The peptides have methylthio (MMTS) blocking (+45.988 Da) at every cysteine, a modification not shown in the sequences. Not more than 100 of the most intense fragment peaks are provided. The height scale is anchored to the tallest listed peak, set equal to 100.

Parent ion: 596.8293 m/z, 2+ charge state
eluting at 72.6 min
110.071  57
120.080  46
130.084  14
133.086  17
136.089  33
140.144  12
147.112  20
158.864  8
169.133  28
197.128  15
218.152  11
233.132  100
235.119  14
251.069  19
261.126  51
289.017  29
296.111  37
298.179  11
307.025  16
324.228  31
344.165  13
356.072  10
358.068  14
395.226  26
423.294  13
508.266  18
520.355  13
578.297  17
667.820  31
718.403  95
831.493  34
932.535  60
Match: M(+15.99)LTLPILVCK, 99%
Molecular formula: C53H97N11O13S3
Calculated mass: 1191.6429 Da
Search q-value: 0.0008
From protein: Retinoic acid-induced protein 3 (GPRC5A, Q8NFJ5)
Measured neutral mass: 1191.644 Da
Stretches of unproven order: M1-L2, P5-I6, L7-V8
Peak annotations: 147.112 y1 +K, 296.111 y2 +C, 508.266 y4 +LV, 718.403 y6 +PI, 831.493 y7 +L, 932.535 y8 +T, 261.126 b2 +M(+15.99)L, 197.128 b2-CH4SO, 298.179 b3-CH4SO, 344.165 b3-H2O, 233.132 a2, 324.228 int. LPI

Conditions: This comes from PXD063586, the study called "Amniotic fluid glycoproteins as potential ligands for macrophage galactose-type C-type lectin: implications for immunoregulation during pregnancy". Source species: Homo sapiens. Enzymatic digestion was performed using trypsin. Acquired on Orbitrap Exploris 480.